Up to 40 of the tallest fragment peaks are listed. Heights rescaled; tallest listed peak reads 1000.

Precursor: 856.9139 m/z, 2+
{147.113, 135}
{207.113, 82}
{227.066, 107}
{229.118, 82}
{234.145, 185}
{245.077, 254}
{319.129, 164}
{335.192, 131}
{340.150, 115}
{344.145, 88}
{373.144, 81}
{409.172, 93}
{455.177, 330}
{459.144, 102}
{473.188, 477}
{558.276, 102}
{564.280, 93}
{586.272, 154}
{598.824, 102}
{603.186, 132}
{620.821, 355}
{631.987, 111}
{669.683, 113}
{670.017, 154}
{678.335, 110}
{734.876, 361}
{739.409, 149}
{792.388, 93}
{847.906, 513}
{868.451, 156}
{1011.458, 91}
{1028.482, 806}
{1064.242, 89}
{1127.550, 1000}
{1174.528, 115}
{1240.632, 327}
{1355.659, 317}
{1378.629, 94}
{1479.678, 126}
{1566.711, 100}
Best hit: EDLDIVC[+57.0215]ERFTTSK
Certainty: very high
Mods: carbamidomethylation on C7; Calculated monoisotopic mass: 1711.8087 Da; Bond coverage: 11 of 13; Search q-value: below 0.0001; Order not shown by the fragments: R9-T11
Fragment assignments: {"147.113": "y1", "227.066": "b2-H2O", "229.118": "internal DL", "234.145": "y2", "245.077": "b2", "335.192": "y3", "340.150": "b3-H2O", "344.145": "internal DLD", "455.177": "b4-H2O", "473.188": "b4", "558.276": "a5", "564.280": "y9²⁺", "586.272": "b5", "620.821": "y10²⁺", "678.335": "y11²⁺", "734.876": "y12²⁺", "739.409": "y6", "792.388": "y13²⁺", "847.906": "prec-H2O²⁺", "868.451": "y7", "1011.458": "y8-NH3", "1028.482": "y8", "1127.550": "y9", "1240.632": "y10", "1355.659": "y11", "1378.629": "b11", "1479.678": "b12", "1566.711": "b13"}

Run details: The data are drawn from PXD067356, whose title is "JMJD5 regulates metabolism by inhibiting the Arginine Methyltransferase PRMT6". Species in the dataset: Homo sapiens and Mus musculus. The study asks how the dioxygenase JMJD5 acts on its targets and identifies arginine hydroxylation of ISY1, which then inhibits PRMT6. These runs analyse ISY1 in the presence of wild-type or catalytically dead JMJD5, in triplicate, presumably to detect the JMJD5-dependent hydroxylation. Conditions of this sample: genotype: JMJD5 catalytically dead mutant. enzyme=trypsin. Fragmentation by HCD; spectra measured on Orbitrap Fusion Lumos.